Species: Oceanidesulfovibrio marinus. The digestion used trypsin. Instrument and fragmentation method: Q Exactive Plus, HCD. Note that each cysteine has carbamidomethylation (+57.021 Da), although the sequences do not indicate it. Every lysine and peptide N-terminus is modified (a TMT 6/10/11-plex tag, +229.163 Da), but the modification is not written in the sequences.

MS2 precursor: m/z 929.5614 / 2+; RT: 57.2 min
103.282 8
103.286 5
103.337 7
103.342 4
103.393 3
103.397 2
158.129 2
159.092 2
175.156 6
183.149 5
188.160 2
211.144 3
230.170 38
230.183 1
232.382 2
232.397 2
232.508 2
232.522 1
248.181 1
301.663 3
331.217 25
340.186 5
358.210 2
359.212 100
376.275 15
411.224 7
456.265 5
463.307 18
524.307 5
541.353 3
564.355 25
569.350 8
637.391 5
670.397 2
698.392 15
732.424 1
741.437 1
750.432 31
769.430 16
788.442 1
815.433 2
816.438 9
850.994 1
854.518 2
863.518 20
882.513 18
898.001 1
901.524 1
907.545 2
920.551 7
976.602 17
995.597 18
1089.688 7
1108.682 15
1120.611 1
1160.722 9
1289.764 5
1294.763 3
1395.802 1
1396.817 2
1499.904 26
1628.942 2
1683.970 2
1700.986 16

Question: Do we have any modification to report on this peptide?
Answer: None.

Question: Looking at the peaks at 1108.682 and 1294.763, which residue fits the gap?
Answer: The peaks are 186.081 apart, matching tryptophan (W) with residue mass 186.079.

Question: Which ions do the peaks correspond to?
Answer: 159.092 immonium W, 183.149 internal PI-CO, 211.144 internal PI, 230.170 intact tag, 331.217 a1+, 340.186 internal PIE, 359.212 b1+, 376.275 y1+, 411.224 internal PIEA, 456.265 b2+, 463.307 y2+, 524.307 internal PIEAI, 541.353 a3+, 564.355 y3+, 569.350 b3+, 637.391 internal PIEAIL, 670.397 a4+, 698.392 b4+, 732.424 y4-H2O+, 741.437 a5+, 750.432 y4+, 769.430 b5+, 854.518 a6+, 863.518 y5+, 882.513 b6+, 920.551 prec-H2O++, 976.602 y6+, 995.597 b7+, 1089.688 y7+, 1108.682 b8+, 1160.722 y8+, 1289.764 y9+, 1294.763 b9+, 1395.802 b10+, 1396.817 b10+ iso1, 1499.904 y11+

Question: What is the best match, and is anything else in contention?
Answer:
#1 EPIEAILLWTSK [secure]

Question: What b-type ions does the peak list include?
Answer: b1, b2, b3, b4, b5, b6, b7, b8, b9 and b10.

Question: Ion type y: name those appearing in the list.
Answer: y1, y2, y3, y4, y5, y6, y7, y8, y9 and y11.